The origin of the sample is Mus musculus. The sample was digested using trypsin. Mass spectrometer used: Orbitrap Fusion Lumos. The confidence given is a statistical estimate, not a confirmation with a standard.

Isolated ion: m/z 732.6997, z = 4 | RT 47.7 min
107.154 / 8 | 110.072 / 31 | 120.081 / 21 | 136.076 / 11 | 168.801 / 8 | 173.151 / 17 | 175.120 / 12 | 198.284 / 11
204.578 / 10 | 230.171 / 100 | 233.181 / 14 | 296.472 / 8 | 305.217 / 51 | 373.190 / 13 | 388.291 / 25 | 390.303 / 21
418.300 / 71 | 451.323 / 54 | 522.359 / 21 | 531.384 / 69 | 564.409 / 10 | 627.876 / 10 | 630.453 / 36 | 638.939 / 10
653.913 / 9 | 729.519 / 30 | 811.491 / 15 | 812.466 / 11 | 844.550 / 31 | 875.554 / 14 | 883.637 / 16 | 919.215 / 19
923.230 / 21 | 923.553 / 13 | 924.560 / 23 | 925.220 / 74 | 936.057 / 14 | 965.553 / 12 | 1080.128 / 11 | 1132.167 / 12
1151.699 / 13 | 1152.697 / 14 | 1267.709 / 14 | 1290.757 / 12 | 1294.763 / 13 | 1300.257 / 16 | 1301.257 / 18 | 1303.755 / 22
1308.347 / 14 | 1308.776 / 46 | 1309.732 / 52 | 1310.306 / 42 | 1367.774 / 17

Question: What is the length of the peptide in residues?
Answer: 14 residues long.

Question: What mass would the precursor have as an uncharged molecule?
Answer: (m/z − 1.00728) × 4 = 2926.770 Da.

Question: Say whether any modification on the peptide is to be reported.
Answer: Yes. To be listed: a TMTpro tag on the N-terminus, a TMTpro tag on K6, a TMTpro tag on K13 and a TMTpro tag on K14.

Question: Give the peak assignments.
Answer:
m/z 418.300: b1
m/z 531.384: b2
m/z 451.323: y1
m/z 305.217: tag ion
m/z 630.453: b3
m/z 844.550: b5
m/z 729.519: b4
m/z 390.303: a1
m/z 120.081: F immonium
m/z 883.637: y2
m/z 811.491: b9²⁺
m/z 638.939: b6²⁺
m/z 653.913: y5²⁺

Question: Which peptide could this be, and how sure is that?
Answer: (+304.21)-LLVVDK(+304.21)ETDEFFK(+304.21)K(+304.21)
Est. probability: 99%
Runners-up: none

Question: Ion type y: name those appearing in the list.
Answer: y1, y2 and y5.

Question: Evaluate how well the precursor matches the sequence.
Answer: We calculate m/z 732.6954, so the error is +5.8 ppm.